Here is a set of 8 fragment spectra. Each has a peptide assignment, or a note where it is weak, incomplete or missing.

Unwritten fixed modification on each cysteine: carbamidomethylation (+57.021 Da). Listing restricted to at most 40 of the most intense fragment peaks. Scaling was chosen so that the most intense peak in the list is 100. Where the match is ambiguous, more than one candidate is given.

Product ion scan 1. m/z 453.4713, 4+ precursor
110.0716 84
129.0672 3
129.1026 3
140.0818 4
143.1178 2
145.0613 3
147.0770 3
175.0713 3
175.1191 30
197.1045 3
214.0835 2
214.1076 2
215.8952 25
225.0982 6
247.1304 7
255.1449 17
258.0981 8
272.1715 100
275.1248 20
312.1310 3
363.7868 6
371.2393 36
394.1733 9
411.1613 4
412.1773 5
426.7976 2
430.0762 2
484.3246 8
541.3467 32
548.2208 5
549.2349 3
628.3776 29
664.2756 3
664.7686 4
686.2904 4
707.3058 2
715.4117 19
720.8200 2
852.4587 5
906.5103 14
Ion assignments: none made
Sequences that fit: not identified

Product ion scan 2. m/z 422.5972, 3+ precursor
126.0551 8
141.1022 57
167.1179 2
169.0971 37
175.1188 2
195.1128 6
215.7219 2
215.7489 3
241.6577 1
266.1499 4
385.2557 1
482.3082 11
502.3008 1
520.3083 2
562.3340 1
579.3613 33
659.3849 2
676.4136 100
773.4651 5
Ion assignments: none made
Sequences that fit: no peptide assigned

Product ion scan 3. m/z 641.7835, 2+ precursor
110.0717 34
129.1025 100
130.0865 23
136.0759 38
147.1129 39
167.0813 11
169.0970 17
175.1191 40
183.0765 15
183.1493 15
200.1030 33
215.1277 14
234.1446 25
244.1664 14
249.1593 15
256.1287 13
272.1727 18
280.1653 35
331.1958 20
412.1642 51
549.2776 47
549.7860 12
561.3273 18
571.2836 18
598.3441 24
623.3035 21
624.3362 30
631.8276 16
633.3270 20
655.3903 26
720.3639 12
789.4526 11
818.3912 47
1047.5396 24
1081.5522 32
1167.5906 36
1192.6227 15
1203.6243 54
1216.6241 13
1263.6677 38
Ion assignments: none made
Sequences that fit: unassigned

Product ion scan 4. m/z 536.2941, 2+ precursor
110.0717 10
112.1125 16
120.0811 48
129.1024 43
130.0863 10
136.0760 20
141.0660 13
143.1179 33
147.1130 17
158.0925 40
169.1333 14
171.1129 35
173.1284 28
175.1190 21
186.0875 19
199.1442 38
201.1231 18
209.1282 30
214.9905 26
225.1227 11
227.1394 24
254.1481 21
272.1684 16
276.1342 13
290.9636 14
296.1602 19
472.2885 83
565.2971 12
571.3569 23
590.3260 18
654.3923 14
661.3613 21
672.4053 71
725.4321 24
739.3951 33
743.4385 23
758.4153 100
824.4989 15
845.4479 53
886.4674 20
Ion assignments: none made
Sequences that fit: no confident match

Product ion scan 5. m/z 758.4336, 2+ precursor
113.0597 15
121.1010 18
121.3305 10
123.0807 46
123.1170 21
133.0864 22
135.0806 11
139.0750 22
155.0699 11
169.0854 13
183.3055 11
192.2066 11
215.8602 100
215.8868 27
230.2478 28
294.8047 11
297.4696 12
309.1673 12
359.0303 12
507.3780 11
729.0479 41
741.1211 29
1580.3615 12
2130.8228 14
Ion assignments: none made
Sequences that fit: unknown

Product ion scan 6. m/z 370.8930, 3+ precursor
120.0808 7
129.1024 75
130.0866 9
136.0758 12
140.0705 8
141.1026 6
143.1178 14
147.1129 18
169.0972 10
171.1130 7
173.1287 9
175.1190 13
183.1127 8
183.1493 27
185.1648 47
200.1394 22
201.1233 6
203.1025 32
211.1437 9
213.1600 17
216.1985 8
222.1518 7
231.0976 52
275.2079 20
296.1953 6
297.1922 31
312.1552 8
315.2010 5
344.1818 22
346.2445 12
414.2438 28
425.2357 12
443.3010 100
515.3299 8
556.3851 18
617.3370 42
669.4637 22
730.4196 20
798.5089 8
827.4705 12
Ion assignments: y5 = 617.3370 | y7++ = 414.2438 | y6 = 730.4196 | a2 = 143.1178 | y1 = 175.1190 | y7 = 827.4705 | b2 = 171.1130
Sequences that fit:
1. LGIPLGEQKR 90%
Taxon: Brachypodium distachyon

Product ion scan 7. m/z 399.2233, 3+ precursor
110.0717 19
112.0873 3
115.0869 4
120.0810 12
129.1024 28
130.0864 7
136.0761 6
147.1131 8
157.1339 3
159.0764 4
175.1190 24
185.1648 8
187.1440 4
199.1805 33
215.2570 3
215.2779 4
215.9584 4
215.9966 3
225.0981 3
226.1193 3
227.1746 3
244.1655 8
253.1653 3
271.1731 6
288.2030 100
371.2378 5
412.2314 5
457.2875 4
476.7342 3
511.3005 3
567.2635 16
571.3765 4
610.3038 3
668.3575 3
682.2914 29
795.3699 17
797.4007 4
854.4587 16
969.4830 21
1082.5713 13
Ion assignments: y2 = 288.2030 | a2 = 199.1805 | y1 = 175.1190 | y8 = 969.4830 | imm(H) = 110.0717 | y7 = 854.4587 | y9 = 1082.5713 | y2-NH3 = 271.1731 | internal-AS = 159.0764 | internal-SH = 225.0981 | imm(R-NH3) = 112.0873 | b2 = 227.1746 | y8-NH3++ = 476.7342
Sequences that fit:
1. LLDASHRDLR 65%

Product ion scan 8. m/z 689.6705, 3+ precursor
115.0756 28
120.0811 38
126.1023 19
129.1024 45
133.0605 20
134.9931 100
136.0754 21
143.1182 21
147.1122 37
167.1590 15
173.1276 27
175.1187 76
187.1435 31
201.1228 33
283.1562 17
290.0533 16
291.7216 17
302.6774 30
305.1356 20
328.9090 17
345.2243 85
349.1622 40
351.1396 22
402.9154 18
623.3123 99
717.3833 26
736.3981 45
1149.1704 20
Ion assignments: none made
Sequences that fit: none found

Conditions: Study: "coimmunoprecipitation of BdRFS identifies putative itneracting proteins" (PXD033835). Derived from Brachypodium distachyon. The proteins had been digested by trypsin. Tandem mass spectra were obtained on Q Exactive HF. Where isotope peaks gave a fragment's charge, it was converted to its singly charged m/z.